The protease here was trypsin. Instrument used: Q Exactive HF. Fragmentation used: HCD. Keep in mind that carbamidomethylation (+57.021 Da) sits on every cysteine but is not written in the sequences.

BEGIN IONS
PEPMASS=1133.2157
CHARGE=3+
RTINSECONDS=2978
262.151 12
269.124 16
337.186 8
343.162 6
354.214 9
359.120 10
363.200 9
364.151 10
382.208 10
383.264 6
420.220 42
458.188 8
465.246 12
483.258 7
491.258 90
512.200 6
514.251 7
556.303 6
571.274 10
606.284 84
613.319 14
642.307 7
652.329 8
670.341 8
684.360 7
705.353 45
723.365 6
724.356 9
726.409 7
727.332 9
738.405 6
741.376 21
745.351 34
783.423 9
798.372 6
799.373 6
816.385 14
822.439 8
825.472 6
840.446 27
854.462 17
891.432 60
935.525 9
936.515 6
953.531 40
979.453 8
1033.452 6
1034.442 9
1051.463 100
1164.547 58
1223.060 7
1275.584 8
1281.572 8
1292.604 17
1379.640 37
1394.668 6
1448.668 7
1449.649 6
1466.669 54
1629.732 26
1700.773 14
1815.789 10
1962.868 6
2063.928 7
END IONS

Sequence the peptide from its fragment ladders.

Precursor: m/z 1133.2157; charge: 3+; neutral mass: 3396.625 Da.

Reading the y ions from the C-terminus, with water plus a proton (19.018) as the start:
y2 262.151: +243.133 = a gap that may be D + K, or R + S (this step gives no order)
y3 363.200: +101.049 = T
y4 420.220: +57.020 = G
y5 491.258: +71.038 = A
y6 606.284: +115.026 = D
y7 705.353: +99.069 = V
y8 891.432: +186.079 = W
y9 1051.463: +160.031 = C(+57.02)
y10 1164.547: +113.084 = L/I
y11 1292.604: +128.057 = Q
y12 1379.640: +87.036 = S
y13 1466.669: +87.029 = S
y14 1629.732: +163.063 = Y
y15 1700.773: +71.041 = A
y16 1815.789: +115.016 = D
y17 1962.868: +147.079 = F
y18 2063.928: +101.060 = T
Last y ion to MH+: 1333.70 = an unresolved gap

b ladder, starting at 1.007 for a proton, read from the N-terminus:
b(n) 670.341: +669.334 = an unresolved gap
b(n) 783.423: +113.082 = L/I
b(n) 840.446: +57.023 = G
b(n) 953.531: +113.085 = L/I

Given the precursor mass, the b ion at 953.531 and the y ion at 2063.928 break bonds that are 381.18 apart: an unresolved gap

Sequence with mass gaps: [669.334 Da]LGL[381.18 Da]TFDAYSSQLCWVDAGT[243.133 Da]. Leu and Ile weigh the same, so both are written L.

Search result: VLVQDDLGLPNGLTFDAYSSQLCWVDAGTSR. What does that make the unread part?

VLVQDD weighs 669.333, for the gap of 669.334.
PNGL weighs 381.201, for the gap of 381.18.
SR weighs 243.133, for the gap of 243.133.
Its calculated mass is 3396.630 Da, and the precursor gives 3396.625.

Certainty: 0.99
Interpreted peaks: 1051.463: y9, 491.258: y5, 606.284: y6, 891.432: y8, 1164.547: y10, 1466.669: y13, 705.353: y7, 420.220: y4, 953.531: b9, 1379.640: y12, 840.446: b8, 1629.732: y14, 1292.604: y11, 269.124: internal PNG, 1700.773: y15, 262.151: y2, 1815.789: y16, 364.151: internal TFD, 359.120: internal QDD, 382.208: internal GLPN, 1034.442: y9-17, 935.525: b9-18, 363.200: y3, 783.423: b7, 458.188: internal VQDD, 670.341: b6, 1275.584: y11-17, 822.439: b8-18, 652.329: b6-18, 483.258: internal PNGLT, 2063.928: y18, 1223.060: y22^2, 1448.668: y13-18, 1962.868: y17, 1449.649: y13-17, 343.162: internal VQD, 1033.452: y9-18